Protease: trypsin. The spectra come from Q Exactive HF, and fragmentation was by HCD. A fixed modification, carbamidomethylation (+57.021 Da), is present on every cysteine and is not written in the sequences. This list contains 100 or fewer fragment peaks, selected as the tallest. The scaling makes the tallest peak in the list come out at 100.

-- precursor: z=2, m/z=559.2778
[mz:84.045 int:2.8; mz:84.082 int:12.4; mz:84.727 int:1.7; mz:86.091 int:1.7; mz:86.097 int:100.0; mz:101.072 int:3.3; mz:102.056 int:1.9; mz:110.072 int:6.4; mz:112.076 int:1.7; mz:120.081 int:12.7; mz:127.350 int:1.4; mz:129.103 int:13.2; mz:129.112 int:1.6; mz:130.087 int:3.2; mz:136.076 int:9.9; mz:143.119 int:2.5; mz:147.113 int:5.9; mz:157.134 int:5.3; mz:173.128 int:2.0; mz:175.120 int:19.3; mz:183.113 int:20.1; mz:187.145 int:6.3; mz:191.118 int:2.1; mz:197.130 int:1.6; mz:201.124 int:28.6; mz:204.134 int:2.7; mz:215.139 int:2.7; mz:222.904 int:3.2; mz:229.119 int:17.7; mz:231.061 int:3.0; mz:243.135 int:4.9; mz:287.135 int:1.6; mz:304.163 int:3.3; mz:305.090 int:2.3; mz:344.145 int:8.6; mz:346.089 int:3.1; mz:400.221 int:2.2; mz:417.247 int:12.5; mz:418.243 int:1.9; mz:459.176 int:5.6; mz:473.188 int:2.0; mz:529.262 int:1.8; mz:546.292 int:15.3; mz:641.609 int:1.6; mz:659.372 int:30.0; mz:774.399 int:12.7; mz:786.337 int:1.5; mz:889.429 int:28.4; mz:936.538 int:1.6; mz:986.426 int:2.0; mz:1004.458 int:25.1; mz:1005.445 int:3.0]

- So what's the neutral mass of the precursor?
  1116.541 Da, found by subtracting 1.00728 from the m/z and multiplying the difference by 2.

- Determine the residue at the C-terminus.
  Arginine (R)

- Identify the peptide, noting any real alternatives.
  LDDDLELER
Probability: 90%

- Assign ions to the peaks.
  84.045 -> imm E-H2O, 86.097 -> imm L/I, 102.056 -> imm E, 175.120 -> y1, 201.124 -> a2, 215.139 -> internal LE-CO, 229.119 -> b2, 231.061 -> internal DD, 243.135 -> internal LE, 287.135 -> y2-NH3, 304.163 -> y2, 344.145 -> b3, 346.089 -> internal DDD, 400.221 -> y3-NH3, 417.247 -> y3, 459.176 -> b4, 473.188 -> internal DDLE, 529.262 -> y4-NH3, 546.292 -> y4, 659.372 -> y5, 774.399 -> y6, 889.429 -> y7, 1004.458 -> y8

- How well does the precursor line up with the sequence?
  The theoretical value, m/z 559.2722, yields a relative error of +10.0 ppm.

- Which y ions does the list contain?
  y1, y2, y3, y4, y5, y6, y7 and y8.